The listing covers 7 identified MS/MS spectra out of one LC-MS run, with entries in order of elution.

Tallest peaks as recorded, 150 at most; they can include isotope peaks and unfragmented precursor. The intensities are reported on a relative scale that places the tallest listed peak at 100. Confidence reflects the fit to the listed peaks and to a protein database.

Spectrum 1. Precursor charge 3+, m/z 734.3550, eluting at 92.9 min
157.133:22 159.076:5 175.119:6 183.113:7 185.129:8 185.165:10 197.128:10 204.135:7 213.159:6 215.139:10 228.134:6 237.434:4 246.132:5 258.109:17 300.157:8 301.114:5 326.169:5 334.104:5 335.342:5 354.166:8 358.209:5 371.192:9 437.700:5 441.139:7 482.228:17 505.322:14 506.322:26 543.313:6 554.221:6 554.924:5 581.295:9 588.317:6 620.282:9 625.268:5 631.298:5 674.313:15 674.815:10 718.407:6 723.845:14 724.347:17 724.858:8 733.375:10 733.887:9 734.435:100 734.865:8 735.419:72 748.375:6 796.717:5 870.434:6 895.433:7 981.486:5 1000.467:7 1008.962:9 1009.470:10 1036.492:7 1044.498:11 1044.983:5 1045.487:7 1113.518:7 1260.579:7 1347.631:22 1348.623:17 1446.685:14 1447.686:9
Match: IADNGGNIVSFDQHIDEQTK
Probability: 0.90
Alternatives: none found
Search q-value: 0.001
Species: Aquifex aeolicus
Precursor neutral mass: 2200.043 Da
Termini: one end was not made by the enzyme
Peaks accounted for: a2 (157.133), b2 (185.129), b3 (300.157), internal ADN (301.114), y3-H2O (358.209), y5 (620.282), b7-NH3 (625.268), y11^2 (674.313), y11^2 iso1 (674.815), y12^2 (723.845), y12^2 iso1 (724.347), y7 (870.434), y18-NH3^2 (1000.467), y18^2 (1008.962), y18^2 iso1 (1009.470), y19^2 (1044.498), y9 (1113.518), y10 (1260.579), y11 (1347.631), y11 iso1 (1348.623), y12 (1446.685), y12 iso1 (1447.686)

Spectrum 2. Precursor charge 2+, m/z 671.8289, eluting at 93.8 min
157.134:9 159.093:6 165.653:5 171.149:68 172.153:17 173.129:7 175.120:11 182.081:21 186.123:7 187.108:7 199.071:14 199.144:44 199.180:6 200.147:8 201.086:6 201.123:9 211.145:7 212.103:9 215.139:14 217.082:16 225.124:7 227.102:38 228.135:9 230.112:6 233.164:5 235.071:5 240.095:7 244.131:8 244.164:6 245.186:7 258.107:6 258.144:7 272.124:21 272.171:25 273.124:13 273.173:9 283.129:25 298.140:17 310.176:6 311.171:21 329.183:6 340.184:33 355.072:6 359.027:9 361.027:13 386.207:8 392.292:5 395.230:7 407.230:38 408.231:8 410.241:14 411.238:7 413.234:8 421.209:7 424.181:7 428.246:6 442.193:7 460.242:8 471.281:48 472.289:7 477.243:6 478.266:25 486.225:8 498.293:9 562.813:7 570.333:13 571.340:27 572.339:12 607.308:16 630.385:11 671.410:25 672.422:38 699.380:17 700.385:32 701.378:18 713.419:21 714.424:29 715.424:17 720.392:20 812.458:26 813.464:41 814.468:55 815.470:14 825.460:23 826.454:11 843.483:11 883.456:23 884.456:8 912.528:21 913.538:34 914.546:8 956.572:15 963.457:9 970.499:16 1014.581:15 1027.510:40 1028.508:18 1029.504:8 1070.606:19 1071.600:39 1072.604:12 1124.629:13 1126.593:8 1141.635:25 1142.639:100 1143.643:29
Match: ESVGSYLEAPYK
Probability: 0.99
Alternatives: none found
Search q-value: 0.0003
Species: Aquifex aeolicus
Precursor neutral mass: 1341.643 Da
Termini: one end was not made by the enzyme
Peaks accounted for: b2-H2O (199.071), b2 (217.082), b3-H2O (298.140), y2 (310.176), y3 (407.230), y3 iso1 (408.231), b5-H2O (442.193), y4 (478.266), y5 (607.308), y6 (720.392), y7 (883.456), y7 iso1 (884.456), y9 (1027.510), y9 iso1 (1028.508), y9 iso2 (1029.504)

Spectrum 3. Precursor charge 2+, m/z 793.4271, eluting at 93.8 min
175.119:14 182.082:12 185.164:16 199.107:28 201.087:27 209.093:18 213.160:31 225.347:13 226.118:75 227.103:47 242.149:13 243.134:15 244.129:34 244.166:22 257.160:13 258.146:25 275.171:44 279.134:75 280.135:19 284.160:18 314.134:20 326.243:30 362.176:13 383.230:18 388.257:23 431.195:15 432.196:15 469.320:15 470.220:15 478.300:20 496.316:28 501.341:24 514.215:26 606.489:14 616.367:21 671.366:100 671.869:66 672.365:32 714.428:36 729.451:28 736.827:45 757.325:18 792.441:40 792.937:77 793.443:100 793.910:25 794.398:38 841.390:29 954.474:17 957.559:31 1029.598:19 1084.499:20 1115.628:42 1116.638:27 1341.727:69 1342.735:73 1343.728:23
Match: DKPESAEVIDIIQK via the M+1 peak
Probability: 0.99
Alternatives: none found
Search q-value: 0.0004
Species: Aquifex aeolicus
Precursor neutral mass: 1584.840 Da (M+1 peak)
Peaks accounted for: internal VI-CO (185.164), internal AE (201.087), internal VI (213.160), b2-H2O (226.118), b2-NH3 (227.103), internal IQ (242.149), b2 (244.129), y2-H2O (257.160), y2-NH3 (258.146), y2 (275.171), internal PES (314.134), y3 (388.257), b4 (470.220), y4 (501.341), internal PESAE (514.215), y5 (616.367), y12^2 (671.366), y12^2 iso1 (671.869), y12^2 iso2 (672.365), y6 (729.451), b7 (757.325), y8 (957.559), b10 (1084.499), y10 (1115.628), y10 iso1 (1116.638), y12 (1341.727), y12 iso1 (1342.735), y12 iso2 (1343.728)

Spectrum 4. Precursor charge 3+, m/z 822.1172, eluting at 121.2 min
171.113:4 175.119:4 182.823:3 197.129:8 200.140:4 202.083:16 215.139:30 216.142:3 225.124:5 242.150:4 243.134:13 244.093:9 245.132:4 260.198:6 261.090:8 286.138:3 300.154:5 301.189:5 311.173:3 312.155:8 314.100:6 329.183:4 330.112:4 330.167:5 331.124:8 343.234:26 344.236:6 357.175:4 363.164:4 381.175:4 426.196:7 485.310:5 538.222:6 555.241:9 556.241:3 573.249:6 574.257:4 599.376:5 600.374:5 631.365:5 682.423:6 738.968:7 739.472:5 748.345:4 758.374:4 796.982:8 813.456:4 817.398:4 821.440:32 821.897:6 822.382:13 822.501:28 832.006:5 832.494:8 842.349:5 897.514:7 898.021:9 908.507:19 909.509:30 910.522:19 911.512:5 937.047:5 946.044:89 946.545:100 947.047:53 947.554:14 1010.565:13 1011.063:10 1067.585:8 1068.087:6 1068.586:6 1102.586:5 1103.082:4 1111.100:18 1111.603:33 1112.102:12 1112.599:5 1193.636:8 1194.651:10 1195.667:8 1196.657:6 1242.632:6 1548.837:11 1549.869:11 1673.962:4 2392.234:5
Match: ELSNEPMADLVVRPVDNLKPVK via the M+1 peak
Probability: 0.90
Alternatives: none found
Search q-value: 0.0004
Species: Aquifex aeolicus
Precursor neutral mass: 2463.330 Da (M+1 peak)
Peaks accounted for: internal PV (197.129), internal SN (202.083), a2 (215.139), a2 iso1 (216.142), b2-H2O (225.124), b2 (243.134), internal NE (244.093), internal ADL (300.154), b3-H2O (312.155), b3 (330.167), internal SNE (331.124), y3 (343.234), y3 iso1 (344.236), b4-H2O (426.196), b5-H2O (555.241), b5-H2O iso1 (556.241), b5 (573.249), b5 iso1 (574.257), y12^2 (682.423), y13^2 (738.968), y13^2 iso1 (739.472), y15^2 (832.006), y16^2 (897.514), y16^2 iso1 (898.021), y17-H2O^2 (937.047), y17^2 (946.044), y17^2 iso1 (946.545), y17^2 iso2 (947.047), y17^2 iso3 (947.554), y18^2 (1010.565), y18^2 iso1 (1011.063), y19^2 (1067.585), y19^2 iso1 (1068.087), y19^2 iso2 (1068.586), y20-NH3^2 (1102.586), y20-NH3^2 iso1 (1103.082), y20^2 (1111.100), y20^2 iso1 (1111.603), y20^2 iso2 (1112.102), y20^2 iso3 (1112.599)

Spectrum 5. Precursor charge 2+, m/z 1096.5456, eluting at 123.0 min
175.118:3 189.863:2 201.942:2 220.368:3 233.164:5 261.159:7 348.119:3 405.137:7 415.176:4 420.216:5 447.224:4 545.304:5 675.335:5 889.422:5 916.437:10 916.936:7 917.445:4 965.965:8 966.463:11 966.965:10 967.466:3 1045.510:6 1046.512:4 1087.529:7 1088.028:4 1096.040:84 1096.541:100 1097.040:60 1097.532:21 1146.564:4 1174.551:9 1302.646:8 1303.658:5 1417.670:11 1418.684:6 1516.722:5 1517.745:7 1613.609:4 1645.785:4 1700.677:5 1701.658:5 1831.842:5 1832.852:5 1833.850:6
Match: FLVGEEVDKEELEEEIQR via the M+1 peak
Probability: 0.99
Alternatives: none found
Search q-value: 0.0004
Species: Aquifex aeolicus
Precursor neutral mass: 2191.077 Da (M+1 peak)
Peaks accounted for: y1 (175.118), a2 (233.164), b2 (261.159), y4 (545.304), b6 (675.335), b8 (889.422), y15^2 (916.437), y15^2 iso1 (916.936), y15^2 iso2 (917.445), y16^2 (965.965), y16^2 iso1 (966.463), y16^2 iso2 (966.965), y16^2 iso3 (967.466), y8 (1045.510), y8 iso1 (1046.512), prec-NH3^2 (1087.529), prec-NH3^2 iso1 (1088.028), prec^2 (1096.040), prec^2 iso1 (1096.541), prec^2 iso2 (1097.040), prec^2 iso3 (1097.532), b10 (1146.564), y9 (1174.551), y10 (1302.646), y10 iso1 (1303.658), y11 (1417.670), y11 iso1 (1418.684), y12 (1516.722), b13 (1517.745), y13 (1645.785), y15 (1831.842), y15 iso1 (1832.852), y15 iso2 (1833.850)

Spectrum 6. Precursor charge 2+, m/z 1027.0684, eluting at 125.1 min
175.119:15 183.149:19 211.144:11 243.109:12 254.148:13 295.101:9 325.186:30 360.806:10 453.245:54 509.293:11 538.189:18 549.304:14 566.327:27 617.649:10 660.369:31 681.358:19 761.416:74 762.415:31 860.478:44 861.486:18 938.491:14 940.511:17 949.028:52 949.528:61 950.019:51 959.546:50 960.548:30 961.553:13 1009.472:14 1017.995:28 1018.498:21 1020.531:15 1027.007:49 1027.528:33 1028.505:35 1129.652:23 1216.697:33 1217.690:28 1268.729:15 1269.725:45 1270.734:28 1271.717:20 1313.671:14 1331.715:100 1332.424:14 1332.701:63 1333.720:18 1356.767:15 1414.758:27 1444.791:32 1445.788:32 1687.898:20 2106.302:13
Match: GVPLNQIN[Deamidated]SGIVVTGGTANLK
Probability: 0.99
Alternatives: none found
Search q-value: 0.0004
Species: Aquifex aeolicus
Precursor neutral mass: 2052.122 Da
Peaks accounted for: internal PL-CO (183.149), internal PL (211.144), internal NQ (243.109), b3 (254.148), internal PLN (325.186), internal PLNQ (453.245), internal PLNQI (566.327), y7 (660.369), internal PLNQIN[Deamidated] (681.358), y8 (761.416), y8 iso1 (762.415), y9 (860.478), y9 iso1 (861.486), y19-NH3^2 (940.511), y19^2 (949.028), y19^2 iso1 (949.528), y10 (959.546), y10 iso1 (960.548), y10 iso2 (961.553), y12 (1129.652), y13 (1216.697), y13 iso1 (1217.690), y14 (1331.715), y15 (1444.791), y15 iso1 (1445.788)

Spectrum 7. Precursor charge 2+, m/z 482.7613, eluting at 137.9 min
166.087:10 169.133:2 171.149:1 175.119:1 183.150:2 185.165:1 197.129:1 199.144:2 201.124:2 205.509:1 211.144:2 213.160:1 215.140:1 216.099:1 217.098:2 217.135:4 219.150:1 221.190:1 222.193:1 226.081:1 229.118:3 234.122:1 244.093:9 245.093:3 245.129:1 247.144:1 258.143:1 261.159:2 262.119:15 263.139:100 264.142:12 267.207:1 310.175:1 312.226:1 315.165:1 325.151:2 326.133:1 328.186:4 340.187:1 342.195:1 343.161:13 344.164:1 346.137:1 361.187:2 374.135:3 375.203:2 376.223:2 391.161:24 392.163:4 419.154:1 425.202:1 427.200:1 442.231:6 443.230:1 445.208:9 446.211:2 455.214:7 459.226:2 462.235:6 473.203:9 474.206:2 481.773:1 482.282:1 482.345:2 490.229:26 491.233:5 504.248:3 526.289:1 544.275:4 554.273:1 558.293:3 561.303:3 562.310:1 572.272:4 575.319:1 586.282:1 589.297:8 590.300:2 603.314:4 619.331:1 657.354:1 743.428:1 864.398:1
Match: FNEVVIPF
Probability: 0.99
Alternatives: none found
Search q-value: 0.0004
Species: Aquifex aeolicus
Precursor neutral mass: 963.508 Da
Termini: one end was not made by the enzyme
Peaks accounted for: y1 (166.087), internal VV-CO (171.149), internal IP-CO (183.150), internal VI-CO (185.165), internal VV (199.144), internal EV-CO (201.124), internal IP (211.144), internal VI (213.160), internal NE-CO (216.099), internal NE-H2O (226.081), internal EV (229.118), a2 (234.122), internal NE (244.093), b2-NH3 (245.093), y2-H2O (245.129), b2 (262.119), y2 (263.139), y2 iso1 (264.142), internal EVV-H2O (310.175), internal VVI (312.226), internal NEV-H2O (325.151), internal EVV (328.186), internal NEV (343.161), internal NEV iso1 (344.164), b3-NH3 (374.135), y3 (376.223), b3 (391.161), b3 iso1 (392.163), internal NEVV (442.231), internal NEVV iso1 (443.230), a4 (462.235), b4-NH3 (473.203), b4-NH3 iso1 (474.206), b4 (490.229), b4 iso1 (491.233), a5 (561.303), a5 iso1 (562.310), b5-NH3 (572.272), b5 (589.297), b5 iso1 (590.300)

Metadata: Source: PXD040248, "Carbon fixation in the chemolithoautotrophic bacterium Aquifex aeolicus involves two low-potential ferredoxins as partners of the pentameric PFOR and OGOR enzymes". This one is from Aquifex aeolicus. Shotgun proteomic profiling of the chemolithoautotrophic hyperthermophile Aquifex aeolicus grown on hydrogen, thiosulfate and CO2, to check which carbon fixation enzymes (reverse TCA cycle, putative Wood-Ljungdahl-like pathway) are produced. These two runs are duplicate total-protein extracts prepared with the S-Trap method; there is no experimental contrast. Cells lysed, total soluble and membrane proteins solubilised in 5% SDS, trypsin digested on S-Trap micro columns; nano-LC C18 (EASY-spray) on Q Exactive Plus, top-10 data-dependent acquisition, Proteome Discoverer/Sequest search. Conditions of this sample: strain: VF5; material: cells; medium: SME mineral medium with thiosulfate under H2/CO2; time: late exponential phase; extract: total protein extract (5% SDS), S-Trap digestion. The protease used was trypsin. The experiment used HCD for fragmentation.